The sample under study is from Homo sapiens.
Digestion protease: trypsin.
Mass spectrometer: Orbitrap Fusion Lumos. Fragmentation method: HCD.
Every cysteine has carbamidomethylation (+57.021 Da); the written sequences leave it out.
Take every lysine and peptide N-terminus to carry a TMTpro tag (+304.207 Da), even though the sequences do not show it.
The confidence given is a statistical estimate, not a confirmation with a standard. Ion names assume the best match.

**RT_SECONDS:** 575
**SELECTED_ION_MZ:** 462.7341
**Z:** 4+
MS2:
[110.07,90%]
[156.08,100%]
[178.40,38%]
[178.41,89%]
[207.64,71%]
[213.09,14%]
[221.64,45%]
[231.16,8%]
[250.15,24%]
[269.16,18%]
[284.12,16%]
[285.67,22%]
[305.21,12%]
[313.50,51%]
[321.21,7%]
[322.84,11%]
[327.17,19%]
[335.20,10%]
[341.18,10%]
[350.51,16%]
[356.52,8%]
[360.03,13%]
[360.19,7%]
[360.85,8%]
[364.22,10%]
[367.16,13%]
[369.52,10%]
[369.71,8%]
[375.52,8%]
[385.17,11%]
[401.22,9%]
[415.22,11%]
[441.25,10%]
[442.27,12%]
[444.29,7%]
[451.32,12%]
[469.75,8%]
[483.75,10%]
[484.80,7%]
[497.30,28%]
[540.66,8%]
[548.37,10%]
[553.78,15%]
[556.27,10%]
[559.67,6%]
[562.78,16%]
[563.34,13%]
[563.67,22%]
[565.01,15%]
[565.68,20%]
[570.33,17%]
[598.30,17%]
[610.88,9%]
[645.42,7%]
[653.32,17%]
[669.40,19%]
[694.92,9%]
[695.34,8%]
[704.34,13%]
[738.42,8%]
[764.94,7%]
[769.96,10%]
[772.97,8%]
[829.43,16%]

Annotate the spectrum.
ion	m/z
immonium H	110.07
y(1)	156.08
int. PD	213.09
b(1)^2+	221.64
b(2)^2+	250.15
y(2)	269.16
int. APD	284.12
b(3)^2+	285.67
cleaved tag	305.21
b(6)^3+	322.84
y(6)^2+	327.17
b(4)^2+	335.20
b(7)^3+	356.52
b(8)^3+	375.52
int. PDAT	385.17
b(5)^2+	415.22
y(4)	441.25
b(1)	442.27
b(6)^2+	483.75
b(8)-H2O^2+	553.78
y(5)	556.27
b(8)^2+	562.78
b(3)	570.33
b(9)^2+	598.30
y(6)	653.32
b(4)	669.40
b(11)-H2O^2+	695.34
b(11)^2+	704.34
b(5)	829.43

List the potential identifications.
HGAVCHTGAPDATLH (prob. 99%)

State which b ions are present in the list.
b1, b2, b3, b4, b5, b6, b7, b8, b9 and b11.

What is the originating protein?
Protein transport protein Sec16A (SEC16A, O15027), residues 500 to 514.

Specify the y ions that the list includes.
y1, y2, y4, y5 and y6.